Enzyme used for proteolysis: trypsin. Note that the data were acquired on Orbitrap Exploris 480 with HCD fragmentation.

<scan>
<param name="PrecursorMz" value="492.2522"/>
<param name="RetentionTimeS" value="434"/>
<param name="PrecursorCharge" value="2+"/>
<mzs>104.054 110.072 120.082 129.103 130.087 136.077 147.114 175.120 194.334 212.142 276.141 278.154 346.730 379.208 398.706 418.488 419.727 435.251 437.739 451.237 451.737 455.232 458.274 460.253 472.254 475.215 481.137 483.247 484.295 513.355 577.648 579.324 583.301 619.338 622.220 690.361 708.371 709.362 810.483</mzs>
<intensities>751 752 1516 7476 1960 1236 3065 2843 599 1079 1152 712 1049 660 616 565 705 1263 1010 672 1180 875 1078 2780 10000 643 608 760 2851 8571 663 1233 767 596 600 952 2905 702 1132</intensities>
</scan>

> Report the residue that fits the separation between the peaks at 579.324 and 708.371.
A gap of 129.047 fits glutamate (E), residue mass 129.043.

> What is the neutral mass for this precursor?
In daltons, 982.490, from (m/z − 1.00728) × 2.

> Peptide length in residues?
Residues: 8.

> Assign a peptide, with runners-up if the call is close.
1) M(ox)KESLTMK	99%

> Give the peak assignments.
147.114 [y1]; 278.154 [y2]; 379.208 [y3]; 579.324 [y5]; 708.371 [y6]; 276.141 [b2]; 129.103 [y1-H2O]; 130.087 [y1-NH3]; 690.361 [y6-H2O]; 212.142 [b2-CH4SO]; 460.253 [precursor-CH4SO++]; 483.247 [precursor-H2O++]; 104.054 [imm. M]

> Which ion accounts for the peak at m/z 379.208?
Assignment for m/z 379.208: y3, i.e. the last 3 residues (TMK), charge 1+.

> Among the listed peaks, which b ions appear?
b2.

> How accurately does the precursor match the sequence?
Theory gives m/z 492.2486; the error is then +7.2 ppm.

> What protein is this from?
Uncharacterized protein (DEACI_1936, A0A8S0Y2X2), residues 2 to 9.